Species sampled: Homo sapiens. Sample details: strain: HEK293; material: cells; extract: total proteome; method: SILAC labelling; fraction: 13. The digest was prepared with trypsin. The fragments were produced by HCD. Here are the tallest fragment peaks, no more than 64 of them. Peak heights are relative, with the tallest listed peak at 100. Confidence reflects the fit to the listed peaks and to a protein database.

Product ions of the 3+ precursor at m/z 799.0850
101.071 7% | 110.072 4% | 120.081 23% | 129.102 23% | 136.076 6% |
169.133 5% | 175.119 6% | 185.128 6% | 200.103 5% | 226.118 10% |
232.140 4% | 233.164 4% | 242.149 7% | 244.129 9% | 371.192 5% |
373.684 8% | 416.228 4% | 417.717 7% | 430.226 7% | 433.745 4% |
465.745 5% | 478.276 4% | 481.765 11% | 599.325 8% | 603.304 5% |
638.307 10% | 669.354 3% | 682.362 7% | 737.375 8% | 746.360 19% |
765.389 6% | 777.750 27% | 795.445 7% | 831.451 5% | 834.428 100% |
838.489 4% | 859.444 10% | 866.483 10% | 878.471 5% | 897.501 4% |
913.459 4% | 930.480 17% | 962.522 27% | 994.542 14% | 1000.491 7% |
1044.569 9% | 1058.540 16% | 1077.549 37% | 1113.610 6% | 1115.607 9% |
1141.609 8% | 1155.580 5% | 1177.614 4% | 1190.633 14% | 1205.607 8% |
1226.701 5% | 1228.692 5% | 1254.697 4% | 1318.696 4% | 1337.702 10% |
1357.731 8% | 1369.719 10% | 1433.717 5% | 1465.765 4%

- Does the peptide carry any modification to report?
  Yep: oxidation on M7 and carbamidomethylation on C17.

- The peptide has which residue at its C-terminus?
  The residue is arginine (R).

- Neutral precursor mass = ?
  The expression (m/z − 1.00728) × 3 evaluates to 2394.233 Da.

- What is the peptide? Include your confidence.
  {"SRINAGM(ox)LAQFIDKPVC(cam)FVGR": 0.99}

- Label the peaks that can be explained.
  834.43 is y7, 1077.55 is y9, 962.52 is y8, 777.75 is precursor-CH4SO 3+, 120.08 is imm(F), 746.36 is b7, 930.48 is b9, 1058.54 is b10, 1190.63 is y10, 994.54 is b10-CH4SO, 481.77 is y8 2+, 1337.70 is y11, 638.31 is y5, 1369.72 is b13-CH4SO, 866.48 is b9-CH4SO, 859.44 is b8, 244.13 is internal-DK, 1205.61 is b11, 737.38 is y6, 373.68 is b7 2+, 1141.61 is b11-CH4SO, 599.33 is b6, 682.36 is b7-CH4SO, 430.23 is b8 2+, 417.72 is y7 2+, 101.07 is imm(Q), 795.45 is b8-CH4SO, 185.13 is internal-LA, 175.12 is y1, 603.30 is b11 2+, 465.75 is b9 2+, 200.10 is internal-AQ, 831.45 is a8, 1433.72 is b13, 913.46 is b9-NH3, 1318.70 is b12, 478.28 is y4, 1254.70 is b12-CH4SO, 1465.77 is y12, 1177.61 is a11, 232.14 is y2, 669.35 is y11 2+

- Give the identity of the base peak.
  Peak m/z 834.428 -> y7: the last 7 residues (PVCFVGR), charge 1+.

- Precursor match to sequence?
  A theoretical m/z of 799.0840 puts the error at +1.3 ppm.

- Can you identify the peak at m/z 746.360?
  That peak, m/z 746.360, is b7: the first 7 residues (SRINAGM), charge 1+.

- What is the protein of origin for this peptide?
  Replication protein A 14 kDa subunit (RPA3, P35244), residues 10 to 30.